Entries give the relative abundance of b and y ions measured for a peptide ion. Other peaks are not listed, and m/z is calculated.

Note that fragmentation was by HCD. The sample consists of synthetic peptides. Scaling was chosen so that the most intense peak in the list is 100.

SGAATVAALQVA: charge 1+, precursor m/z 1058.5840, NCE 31
<pre>
	216.10 = 11 b_3
	287.14 = 16 b_4
	317.18 = 10 y_3
	388.18 = 19 b_5
	487.25 = 26 b_6
	558.29 = 50 b_7
	629.33 = 100 b_8
	742.41 = 47 b_9
	870.47 = 24 b_10
	969.54 = 11 b_11
</pre>

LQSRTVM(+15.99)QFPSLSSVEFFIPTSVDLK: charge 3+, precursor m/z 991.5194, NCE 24
<pre>
	147.11 = 6 y_1
	260.20 = 3 y_2
	375.22 = 6 y_3
	480.75 = 3 b_8++
	554.28 = 12 b_9++
	561.32 = 3 y_5
	602.81 = 3 b_10++
	646.33 = 6 b_11++
	685.40 = 6 b_6
	702.87 = 9 b_12++
	741.40 = 6 y_13++
	746.38 = 9 b_13++
	759.42 = 100 y_7
	789.90 = 6 b_14++
	832.43 = 6 b_7
	839.44 = 6 b_15++
	872.51 = 29 y_8
	903.96 = 21 b_16++
	960.49 = 9 b_8
	977.49 = 15 b_17++
	1019.58 = 35 y_9
	1051.02 = 15 b_18++
	1107.56 = 53 b_9
	1166.65 = 32 y_10
	1244.64 = 3 y_22++
	1295.69 = 41 y_11
	1394.76 = 9 y_12
	1404.73 = 6 b_12
	1481.79 = 9 y_13
	1568.82 = 9 y_14
</pre>

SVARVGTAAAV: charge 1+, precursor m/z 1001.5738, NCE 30
<pre>
	187.11 = 28 b_2
	258.14 = 19 b_3
	414.25 = 100 b_4
	513.31 = 15 b_5
	588.34 = 33 y_7
	742.42 = 15 b_8
	813.46 = 29 b_9
	884.49 = 59 b_10
</pre>

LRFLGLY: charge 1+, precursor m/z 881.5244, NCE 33
<pre>
	182.08 = 21 y_1
	270.19 = 90 b_2
	352.19 = 17 y_3
	417.26 = 38 b_3
	587.37 = 40 b_5
	612.34 = 17 y_5
	700.45 = 100 b_6
	768.44 = 26 y_6
</pre>

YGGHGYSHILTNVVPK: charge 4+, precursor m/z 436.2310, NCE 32
<pre>
	147.11 = 23 y_1
	208.09 = 1 b_4++
	221.09 = 2 b_2
	244.17 = 100 y_2
	343.23 = 14 y_3
	415.17 = 4 b_4
	430.18 = 40 b_8++
	442.30 = 2 y_4
	472.19 = 3 b_5
	486.72 = 22 b_9++
	488.94 = 1 y_13+++
	526.95 = 4 y_15+++
	543.26 = 13 b_10++
	556.35 = 3 y_5
	593.79 = 8 b_11++
	635.26 = 2 b_6
	650.81 = 12 b_12++
	657.39 = 8 y_6
	664.37 = 1 y_12++
	700.34 = 2 b_13++
	722.29 = 4 b_7
	770.48 = 6 y_7
	859.35 = 14 b_8
	972.43 = 4 b_9
	1085.52 = 2 b_10
</pre>

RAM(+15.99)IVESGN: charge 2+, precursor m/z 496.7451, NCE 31
<pre>
	133.06 = 100 y_1
	190.08 = 36 y_2
	277.11 = 32 y_3
	294.17 = 15 b_5++
	358.69 = 5 b_6++
	375.18 = 10 b_3
	402.21 = 4 b_7++
	406.16 = 7 y_4
	430.72 = 10 b_8++
	587.33 = 56 b_5
	716.38 = 71 b_6
	803.41 = 36 b_7
	860.43 = 59 b_8
</pre>

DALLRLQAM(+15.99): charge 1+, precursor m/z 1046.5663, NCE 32
<pre>
	166.05 = 9 y_1
	187.07 = 22 b_2
	300.16 = 75 b_3
	413.24 = 34 b_4
	569.34 = 78 b_5
	682.42 = 22 b_6
	810.48 = 31 b_7
	881.52 = 75 b_8
	931.54 = 100 y_8
</pre>